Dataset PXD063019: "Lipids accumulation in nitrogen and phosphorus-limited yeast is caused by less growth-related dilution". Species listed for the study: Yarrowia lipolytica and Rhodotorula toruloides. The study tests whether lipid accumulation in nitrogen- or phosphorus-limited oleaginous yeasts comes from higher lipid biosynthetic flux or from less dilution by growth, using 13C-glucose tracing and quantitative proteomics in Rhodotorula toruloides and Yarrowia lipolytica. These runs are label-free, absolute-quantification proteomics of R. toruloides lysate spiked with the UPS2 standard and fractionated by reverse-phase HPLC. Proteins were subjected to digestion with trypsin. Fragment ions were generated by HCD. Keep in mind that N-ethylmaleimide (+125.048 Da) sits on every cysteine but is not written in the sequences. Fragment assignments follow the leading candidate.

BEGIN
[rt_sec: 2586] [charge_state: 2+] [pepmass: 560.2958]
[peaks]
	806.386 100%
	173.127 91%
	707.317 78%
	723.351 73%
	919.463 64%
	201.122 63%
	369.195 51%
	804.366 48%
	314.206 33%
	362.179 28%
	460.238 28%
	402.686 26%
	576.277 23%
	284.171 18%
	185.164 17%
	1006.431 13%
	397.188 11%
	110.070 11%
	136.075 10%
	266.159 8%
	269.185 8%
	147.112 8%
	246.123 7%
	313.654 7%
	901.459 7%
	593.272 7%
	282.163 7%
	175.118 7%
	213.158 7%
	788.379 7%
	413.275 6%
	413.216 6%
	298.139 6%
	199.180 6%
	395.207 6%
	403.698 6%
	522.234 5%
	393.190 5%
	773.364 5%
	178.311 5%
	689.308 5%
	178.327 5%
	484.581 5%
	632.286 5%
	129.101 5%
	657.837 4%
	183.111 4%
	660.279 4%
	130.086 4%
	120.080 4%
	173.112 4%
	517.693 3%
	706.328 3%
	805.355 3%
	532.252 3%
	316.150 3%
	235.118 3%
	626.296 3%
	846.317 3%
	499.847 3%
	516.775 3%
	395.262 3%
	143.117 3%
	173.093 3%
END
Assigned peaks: y1 = 147.112; y2 = 284.171; y3 = 413.216; y4 = 576.277; y5 = 707.317; y6 = 806.386; y6++ = 403.698; y7 = 919.463; y7++ = 460.238; y8++ = 516.775; b2 = 201.122; b3 = 314.206; b4 = 413.275; y1-H2O = 129.101; y1-NH3 = 130.086; y2-H2O = 266.159; y3-H2O = 395.207; y5-H2O = 689.308; y6-H2O = 788.379; y7-H2O = 901.459; b2-H2O = 183.111; b4-H2O = 395.262; a2 = 173.127; internal IV-CO = 185.164; internal IV = 213.158; imm H = 110.070; imm Y = 136.075
Likeliest peptide: SLIVMYEHK (99%)
Mods: none
Formula: C51H82N12O14S
Calculated mass: 1118.5794 Da
Mass error: -2.1 ppm
Matched intensity: 61%
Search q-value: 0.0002
Neutral mass: 1118.577 Da
Specificity: one end was not made by the enzyme
Residues whose order the peaks leave open: none